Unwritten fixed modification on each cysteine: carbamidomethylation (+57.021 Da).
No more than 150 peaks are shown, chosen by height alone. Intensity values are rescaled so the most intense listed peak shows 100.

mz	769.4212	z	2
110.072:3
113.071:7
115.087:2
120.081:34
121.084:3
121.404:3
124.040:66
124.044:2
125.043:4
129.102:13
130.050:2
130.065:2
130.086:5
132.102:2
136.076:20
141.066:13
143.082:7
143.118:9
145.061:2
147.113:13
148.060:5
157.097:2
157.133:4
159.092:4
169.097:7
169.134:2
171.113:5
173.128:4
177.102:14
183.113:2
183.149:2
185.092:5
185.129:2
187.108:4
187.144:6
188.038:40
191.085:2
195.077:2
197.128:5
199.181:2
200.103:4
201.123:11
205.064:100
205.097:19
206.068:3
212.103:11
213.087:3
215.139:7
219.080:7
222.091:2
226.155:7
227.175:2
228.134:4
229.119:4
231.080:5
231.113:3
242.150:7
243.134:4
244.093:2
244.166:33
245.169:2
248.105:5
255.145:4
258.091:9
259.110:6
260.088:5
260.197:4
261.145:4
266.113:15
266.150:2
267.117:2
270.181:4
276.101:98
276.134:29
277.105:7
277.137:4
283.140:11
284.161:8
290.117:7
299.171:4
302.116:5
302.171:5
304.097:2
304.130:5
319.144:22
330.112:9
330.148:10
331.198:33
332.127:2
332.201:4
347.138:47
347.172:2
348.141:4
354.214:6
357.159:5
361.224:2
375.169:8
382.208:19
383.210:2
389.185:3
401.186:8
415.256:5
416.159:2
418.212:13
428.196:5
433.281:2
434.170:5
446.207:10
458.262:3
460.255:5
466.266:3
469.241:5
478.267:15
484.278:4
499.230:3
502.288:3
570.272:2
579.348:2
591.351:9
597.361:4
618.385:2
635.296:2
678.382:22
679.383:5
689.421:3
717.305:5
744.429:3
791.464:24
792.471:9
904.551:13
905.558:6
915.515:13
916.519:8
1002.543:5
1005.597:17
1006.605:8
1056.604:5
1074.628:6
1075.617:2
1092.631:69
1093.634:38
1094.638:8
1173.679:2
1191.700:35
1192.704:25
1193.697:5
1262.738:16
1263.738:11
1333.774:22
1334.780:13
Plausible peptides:
1) GM(ox)AAVSTILSLFSPK (firm, 99%)
Mods: oxidation on M2
Formula: C69H116N16O21S
Calculated mass: 1536.8222 Da
Bonds covered: 13 of 14
Protein: Cys/Met metabolism pyridoxal-phosphate-dependent protein (Cthe_2799, A3DJ69)
Position in protein: 83-97
Species: Acetivibrio thermocellus
Measured neutral mass: 1536.828 Da
Stretches of unproven order: G1-M2
Identified fragments:
115.087 AA-CO internal
120.081 immonium F
121.084 immonium F isotope
129.102 y1-H2O
130.086 y1-NH3
141.066 b2-CH4SO
143.082 AA internal
143.118 AV-CO internal
147.113 y1
157.097 SP-CO internal
169.097 VS-H2O internal
171.113 AV internal
173.128 LS-CO internal
183.113 LS-H2O internal
185.092 SP internal
187.108 VS internal
187.144 TI-CO internal
191.085 M(ox)A-CO internal
197.128 TI-H2O internal
199.181 IL-CO internal
201.123 LS internal
205.064 b2
206.068 b2 isotope
212.103 b3-CH4SO
215.139 TI internal
219.080 M(ox)A internal
226.155 y2-H2O
227.175 IL internal
242.150 AAV internal
244.166 y2
245.169 y2 isotope
248.105 a3
258.091 b3-H2O
276.101 b3
277.105 b3 isotope
283.140 b4-CH4SO
284.161 STI-H2O internal
290.117 M(ox)AA internal
302.171 STI internal
319.144 a4
331.198 y3
332.201 y3 isotope
347.138 b4
348.141 b4 isotope
382.208 b5-CH4SO
383.210 b5-CH4SO isotope
389.185 M(ox)AAV internal
415.256 STIL internal
418.212 a5
428.196 b5-H2O
446.207 b5
460.255 y4-H2O
469.241 b6-CH4SO
478.267 y4
591.351 y5
678.382 y6
679.383 y6 isotope
791.464 y7
792.471 y7 isotope
904.551 y8
905.558 y8 isotope
1005.597 y9
1006.605 y9 isotope
1074.628 y10-H2O
1092.631 y10
1093.634 y10 isotope
1094.638 y10 2nd isotope
1173.679 y11-H2O
1191.700 y11
1192.704 y11 isotope
1193.697 y11 2nd isotope
1262.738 y12
1263.738 y12 isotope
1333.774 y13
1334.780 y13 isotope

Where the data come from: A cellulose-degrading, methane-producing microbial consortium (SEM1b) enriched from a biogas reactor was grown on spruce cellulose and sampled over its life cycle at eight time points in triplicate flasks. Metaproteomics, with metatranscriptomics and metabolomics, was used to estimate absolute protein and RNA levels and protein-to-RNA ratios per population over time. Sample details: organism: SEM1b microbial consortium (Ruminiclostridium thermocellum, Coprothermobacter proteolyticus, Methanothermobacter thermautotrophicus and others); material: cells from culture; medium: spruce cellulose medium; time: 38 h. Enzymatic digestion was performed using trypsin. MS2 spectra: HCD, acquired on Q Exactive.